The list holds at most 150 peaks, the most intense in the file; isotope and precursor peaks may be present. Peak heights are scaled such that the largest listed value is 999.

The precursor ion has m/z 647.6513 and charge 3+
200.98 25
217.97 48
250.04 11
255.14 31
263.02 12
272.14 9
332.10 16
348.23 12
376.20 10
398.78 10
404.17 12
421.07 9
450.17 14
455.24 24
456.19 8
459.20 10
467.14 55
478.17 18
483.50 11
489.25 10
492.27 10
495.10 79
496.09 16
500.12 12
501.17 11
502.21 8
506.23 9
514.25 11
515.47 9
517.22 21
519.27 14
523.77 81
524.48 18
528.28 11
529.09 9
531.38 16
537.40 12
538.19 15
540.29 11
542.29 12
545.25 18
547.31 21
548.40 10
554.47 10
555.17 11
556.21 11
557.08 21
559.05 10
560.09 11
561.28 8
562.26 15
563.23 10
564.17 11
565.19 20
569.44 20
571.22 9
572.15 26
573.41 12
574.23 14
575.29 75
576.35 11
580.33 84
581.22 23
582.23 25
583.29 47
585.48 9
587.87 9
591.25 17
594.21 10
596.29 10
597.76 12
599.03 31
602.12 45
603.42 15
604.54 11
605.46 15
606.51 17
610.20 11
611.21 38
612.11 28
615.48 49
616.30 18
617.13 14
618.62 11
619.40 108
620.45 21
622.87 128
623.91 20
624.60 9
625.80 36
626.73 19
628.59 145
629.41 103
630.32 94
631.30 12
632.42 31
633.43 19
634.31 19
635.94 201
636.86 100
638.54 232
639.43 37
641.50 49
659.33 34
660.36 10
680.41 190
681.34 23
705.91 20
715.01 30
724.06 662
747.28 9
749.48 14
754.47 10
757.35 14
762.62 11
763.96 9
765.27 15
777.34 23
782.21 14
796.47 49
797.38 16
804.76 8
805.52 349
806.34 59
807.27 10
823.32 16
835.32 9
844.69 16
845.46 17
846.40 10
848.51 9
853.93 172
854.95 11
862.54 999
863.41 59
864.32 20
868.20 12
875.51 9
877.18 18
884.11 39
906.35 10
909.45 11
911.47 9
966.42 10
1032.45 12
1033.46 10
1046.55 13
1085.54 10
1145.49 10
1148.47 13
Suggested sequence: GC(cam)NYSSLLHIHQNIER
Match probability: 0.99
Lower-ranked matches: nothing close
Elemental formula: C82H129N27O26S
Theoretical neutral mass: 1939.9323 Da
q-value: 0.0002
Precursor neutral mass: 1939.932 Da
Peak identities:
m/z 659.33: y5
m/z 455.24: y7 2+
m/z 523.77: y8 2+
m/z 580.33: y9 2+
m/z 680.41: y11 2+
m/z 724.06: y12 2+
m/z 805.52: y13 2+
m/z 862.54: y14 2+
m/z 217.97: b2
m/z 495.10: b4
m/z 582.23: b5
m/z 705.91: b12 2+
m/z 884.11: b15 2+
m/z 628.59: y15 3+ or y10-NH3 2+
m/z 853.93: y14-NH3 2+ or y14-H2O 2+
m/z 496.09: b4 isotope
m/z 660.36: y5 isotope

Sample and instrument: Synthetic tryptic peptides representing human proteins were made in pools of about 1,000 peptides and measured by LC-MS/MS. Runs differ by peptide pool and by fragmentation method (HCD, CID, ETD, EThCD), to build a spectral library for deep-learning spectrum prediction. Recorded for this sample: run type: standard; material: synthetic tryptic peptide pool. Tandem mass spectra were obtained on Orbitrap Fusion ETD by means of CID fragmentation. The fragment scans are low resolution (about ±0.5 m/z). Material: synthetic peptides.